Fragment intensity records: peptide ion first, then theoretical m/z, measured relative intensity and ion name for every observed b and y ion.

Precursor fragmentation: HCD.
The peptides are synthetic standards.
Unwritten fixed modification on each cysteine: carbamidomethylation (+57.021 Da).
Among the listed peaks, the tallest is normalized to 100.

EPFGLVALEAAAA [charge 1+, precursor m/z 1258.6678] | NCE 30
431.193	22	b4
544.277	82	b5
643.345	76	b6
714.382	100	b7
827.466	78	b8
956.509	44	b9
1027.546	49	b10
1098.583	18	b11

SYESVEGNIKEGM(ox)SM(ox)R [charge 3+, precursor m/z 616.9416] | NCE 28
175.119	1	y1
251.103	45	b2
380.145	11	b3
409.186	1	y3
435.694	3	y7 2+
467.177	1	b4
492.236	1	y8 2+
549.258	4	y9 2+
577.768	27	y10 2+
613.243	6	y5
642.290	35	y11 2+
691.824	21	y12 2+
735.340	72	y13 2+
742.286	8	y6
799.861	100	y14 2+
870.381	8	y7

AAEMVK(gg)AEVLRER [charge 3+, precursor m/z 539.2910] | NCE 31
143.081	22	b2
175.119	4	y1
272.124	13	b3
336.711	3	y5 2+
401.233	2	y6 2+
403.165	2	b4
436.751	13	y7 2+
557.820	41	y8 2+
607.354	54	y9 2+
672.874	90	y10 2+
737.396	100	y11 2+
744.371	1	b6
772.914	25	y12 2+

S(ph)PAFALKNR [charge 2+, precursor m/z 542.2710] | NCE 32
175.119	4	y1
265.058	5	b2
289.162	3	y2
301.193	2	y5 2+
336.096	10	b3
374.727	14	y6 2+
410.245	7	y7 2+
417.257	8	y3
458.772	26	y8 2+
530.341	12	y4
601.378	27	y5
748.446	100	y6
819.484	12	y7

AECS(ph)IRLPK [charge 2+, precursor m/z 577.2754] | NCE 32
147.113	74	y1
201.087	100	b2
244.166	89	y2
357.250	19	y3
477.236	7	y7 2+
513.351	32	y4
626.435	32	y5
793.433	14	y6
797.301	21	b6
910.385	22	b7
953.464	9	y7

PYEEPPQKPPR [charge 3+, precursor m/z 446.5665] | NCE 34
175.119	100	y1
185.116	3	y3 2+
261.123	20	b2
272.172	19	y2
361.719	44	y6 2+
369.224	85	y3
410.245	99	y7 2+
497.319	31	y4
519.209	22	b4
616.261	16	b5
620.820	4	y10 2+
625.378	19	y5
722.431	52	y6
819.484	49	y7
948.526	4	y8

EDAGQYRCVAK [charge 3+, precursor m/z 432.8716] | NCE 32
147.113	42	y1
218.150	27	y2
245.077	3	b2
317.179	7	y5 2+
317.218	3	y3
398.710	31	y6 2+
462.740	14	y7 2+
477.249	6	y4
491.250	100	y8 2+
526.769	47	y9 2+
584.282	18	y10 2+
633.350	6	y5
796.413	10	y6
981.493	3	y8

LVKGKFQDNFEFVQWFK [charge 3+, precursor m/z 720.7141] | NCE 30
147.113	33	y1
213.160	42	b2
294.181	33	y2
480.261	47	y3
515.788	17	b9 2+
589.322	9	b10 2+
608.319	75	y4
653.843	22	b11 2+
707.388	66	y5
727.377	14	b12 2+
776.912	11	b13 2+
854.456	100	y6
910.444	15	y14 2+
974.491	67	y15 2+
983.499	72	y7
1030.568	14	b9
1130.567	31	y8

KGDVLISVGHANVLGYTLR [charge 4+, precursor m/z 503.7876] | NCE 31
175.119	16	y1
186.124	1	b2
257.155	3	b5 2+
288.203	8	y2
301.151	4	b3
389.251	22	y3
400.219	9	b4
503.788	38	y9 2+
513.303	24	b5
539.306	24	b11 2+
552.314	12	y4
572.317	4	y10 2+
596.328	93	b12 2+
600.828	6	y11 2+
609.336	100	y5
626.387	7	b6
645.862	53	b13 2+
650.362	4	y12 2+
693.878	16	y13 2+
702.404	6	b14 2+
713.419	3	b7
722.420	8	y6
750.420	7	y14 2+
821.488	4	y7
869.509	5	b9
935.531	4	y8
1006.568	6	y9
1884.034	2	y18

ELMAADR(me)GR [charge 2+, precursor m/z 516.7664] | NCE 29
175.119	10	y1
232.140	6	y2
243.134	28	b2
294.664	1	y5 2+
330.183	5	y6 2+
374.174	10	b3
395.703	20	y7 2+
402.257	37	y3
445.212	5	b4
452.245	44	y8 2+
516.249	100	b5
588.321	4	y5
631.276	10	b6
659.358	8	y6
790.399	7	y7
801.392	3	b7
858.414	7	b8

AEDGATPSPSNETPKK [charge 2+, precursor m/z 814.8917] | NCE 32
147.113	2	y1
201.087	9	b2
275.208	1	y2
316.114	5	b3
372.261	13	y3
373.135	5	b4
444.173	7	b5
450.743	2	y8 2+
473.308	6	y4
494.259	2	y9 2+
542.785	10	y10 2+
545.220	10	b6
593.309	13	y11 2+
602.351	2	y5
657.338	2	y13 2+
714.852	3	y14 2+
716.394	1	y6
729.305	1	b8
900.479	18	y8
987.511	8	y9
1084.563	100	y10
1185.611	19	y11
1256.648	2	y12
1313.670	2	y13
1428.697	3	y14

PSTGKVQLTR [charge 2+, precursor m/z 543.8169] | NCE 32
175.119	47	y1
185.092	31	b2
276.167	10	y2
286.140	8	b3
343.161	5	b4
372.740	11	y6 2+
389.251	17	y3
401.251	14	y7 2+
451.775	47	y8 2+
471.256	17	b5
495.291	85	y9 2+
517.309	55	y4
570.325	8	b6
616.378	100	y5
698.383	4	b7
744.473	28	y6
801.494	84	y7
902.542	83	y8
912.515	19	b9
989.574	98	y9

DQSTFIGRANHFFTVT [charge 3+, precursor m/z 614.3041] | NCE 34
110.071	37	imm. H
120.066	100	y1
219.134	21	y2
244.093	99	b2
320.182	3	y3
331.125	12	b3
453.227	3	b8 2+
467.250	3	y4
575.294	3	y10 2+
614.297	40	b11 2+
631.836	4	y11 2+
687.831	23	b12 2+
705.370	4	y12 2+
751.377	3	y6
761.365	15	b13 2+
799.410	10	y14 2+
811.889	6	b14 2+
861.423	1	b15 2+
976.485	1	b9
1090.528	10	b10
1149.580	3	y10
1227.587	4	b11